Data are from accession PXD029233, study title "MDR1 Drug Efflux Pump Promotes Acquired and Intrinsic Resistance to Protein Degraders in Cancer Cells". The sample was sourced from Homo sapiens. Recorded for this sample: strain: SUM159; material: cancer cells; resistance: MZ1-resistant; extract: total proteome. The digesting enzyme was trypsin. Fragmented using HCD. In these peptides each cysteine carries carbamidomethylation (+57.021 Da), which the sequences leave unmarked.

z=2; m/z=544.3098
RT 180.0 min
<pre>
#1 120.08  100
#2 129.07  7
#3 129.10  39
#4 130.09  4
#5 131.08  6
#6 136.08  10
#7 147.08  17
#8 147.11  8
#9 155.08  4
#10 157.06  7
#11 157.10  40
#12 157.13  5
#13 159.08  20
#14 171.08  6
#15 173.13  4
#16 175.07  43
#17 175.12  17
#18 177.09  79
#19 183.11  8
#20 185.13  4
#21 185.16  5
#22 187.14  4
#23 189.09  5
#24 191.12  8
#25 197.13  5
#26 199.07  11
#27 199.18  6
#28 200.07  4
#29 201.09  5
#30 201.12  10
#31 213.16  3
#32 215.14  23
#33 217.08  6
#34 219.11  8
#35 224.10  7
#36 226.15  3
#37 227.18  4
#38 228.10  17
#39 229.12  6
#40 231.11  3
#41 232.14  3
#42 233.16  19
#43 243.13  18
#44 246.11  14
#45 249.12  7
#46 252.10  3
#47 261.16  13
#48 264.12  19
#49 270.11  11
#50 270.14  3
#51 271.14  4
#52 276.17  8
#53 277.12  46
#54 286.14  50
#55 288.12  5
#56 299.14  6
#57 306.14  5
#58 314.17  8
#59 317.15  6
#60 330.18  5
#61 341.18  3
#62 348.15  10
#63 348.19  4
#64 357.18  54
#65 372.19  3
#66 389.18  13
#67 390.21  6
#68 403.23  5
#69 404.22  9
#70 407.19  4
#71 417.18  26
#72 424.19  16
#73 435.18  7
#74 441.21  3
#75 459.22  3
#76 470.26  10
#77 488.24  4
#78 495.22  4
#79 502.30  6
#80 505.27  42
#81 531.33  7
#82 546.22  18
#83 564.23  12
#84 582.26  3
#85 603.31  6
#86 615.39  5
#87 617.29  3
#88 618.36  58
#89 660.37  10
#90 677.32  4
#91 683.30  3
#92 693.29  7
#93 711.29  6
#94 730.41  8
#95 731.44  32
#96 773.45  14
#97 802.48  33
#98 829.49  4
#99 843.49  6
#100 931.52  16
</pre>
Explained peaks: 129.10: a1+; 157.10: b1+; 175.12: y1+; 276.17: y2+; 286.14: b2+; 314.17: int(EAL); 357.18: b3+; 404.22: y3+; 470.26: b4+; 488.24: y4-NH3+; 505.27: y4+; 618.36: y5+; 731.44: y6+; 802.48: y7+; 931.52: y8+
Candidate: (+43.01)-LEALITQTR
Conf.: strong
PTMs: carbamylation on the N-terminus
Mass error: +1.6 ppm
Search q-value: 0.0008
Source protein: Signal recognition particle subunit SRP68 (SRP68, Q9UHB9)
Location: 278-286
Protein's organism: Homo sapiens
Observed mass: 1086.605 Da
Residues whose order the peaks leave open: none